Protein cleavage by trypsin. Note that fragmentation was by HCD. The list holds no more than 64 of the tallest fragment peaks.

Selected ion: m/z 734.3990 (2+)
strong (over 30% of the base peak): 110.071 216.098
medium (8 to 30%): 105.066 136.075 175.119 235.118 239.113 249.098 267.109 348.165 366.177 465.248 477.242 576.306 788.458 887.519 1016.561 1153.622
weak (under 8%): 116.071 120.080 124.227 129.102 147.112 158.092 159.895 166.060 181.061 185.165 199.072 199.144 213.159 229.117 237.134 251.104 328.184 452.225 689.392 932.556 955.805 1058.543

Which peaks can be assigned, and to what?
  175.12 y1
  477.24 y5
  576.31 y6
  689.39 y7
  788.46 y8
  887.52 y9
  1016.56 y10
  1153.62 y11
  216.10 b2
  452.23 b4
  158.09 y1-NH3
  199.07 b2-NH3
  185.17 int(VL-CO)
  199.14 int(VV)
  213.16 int(VL)
  229.12 int(EV)
  237.13 int(VH)
  239.11 int(HE-CO)
  249.10 int(HE-H2O)
  267.11 int(HE)
  328.18 int(EVV)
  348.17 int(VHE-H2O)
  366.18 int(VHE)
  110.07 imm(H)

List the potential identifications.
{"SQVHEVVLVGGSTR": "confident"}

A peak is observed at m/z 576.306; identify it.
m/z 576.306 is identified as y6, representing the last 6 residues (VGGSTR), charge 1+.

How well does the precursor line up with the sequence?
The m/z should be 734.3993 in theory, so the error is -0.5 ppm.

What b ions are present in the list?
b2 and b4.